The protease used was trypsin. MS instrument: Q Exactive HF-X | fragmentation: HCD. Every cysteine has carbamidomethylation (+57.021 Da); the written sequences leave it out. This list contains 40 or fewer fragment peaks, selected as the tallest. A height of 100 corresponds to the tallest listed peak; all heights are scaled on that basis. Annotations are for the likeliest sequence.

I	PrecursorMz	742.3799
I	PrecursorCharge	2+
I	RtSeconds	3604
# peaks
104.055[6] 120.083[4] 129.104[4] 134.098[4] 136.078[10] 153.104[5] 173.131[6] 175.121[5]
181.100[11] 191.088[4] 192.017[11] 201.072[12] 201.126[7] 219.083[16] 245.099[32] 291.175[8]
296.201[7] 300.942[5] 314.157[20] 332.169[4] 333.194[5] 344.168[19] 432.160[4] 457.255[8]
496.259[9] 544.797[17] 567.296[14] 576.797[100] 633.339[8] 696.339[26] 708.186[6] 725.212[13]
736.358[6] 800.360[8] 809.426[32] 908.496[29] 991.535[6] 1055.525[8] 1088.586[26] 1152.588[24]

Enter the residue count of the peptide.
It contains 13 residues.

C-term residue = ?
R, arginine.

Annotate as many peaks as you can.
175.121,y1 +R
333.194,y3 +AS
496.259,y4 +Y
567.296,y5 +A
696.339,y6 +E
809.426,y7 +I
908.496,y8 +V
1055.525,y9 +M(ox)
1152.588,y10 +P
576.797,y10 2+
633.339,y11 2+ +L
219.083,b2 +MS
332.169,b3 +L
991.535,y9-CH4SO
1088.586,y10-CH4SO
544.797,y10-CH4SO 2+
201.072,b2-H2O
314.157,b3-H2O
191.088,a2
173.131,internal SL-CO
201.126,internal SL
245.099,internal PM(ox)
344.168,internal PM(ox)V
457.255,internal LPM(ox)V
104.055,imm. M
136.078,imm. Y

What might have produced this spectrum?
#1 MSLPM(ox)VIEAYASR (very high, 99%)

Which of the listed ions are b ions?
b2 and b3.

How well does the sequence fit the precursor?
The computed m/z is 742.3678; the error is therefore +16.3 ppm.

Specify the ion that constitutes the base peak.
For m/z 576.797, the assignment is y10 2+: the last 10 residues (PMVIEAYASR), charge 2+.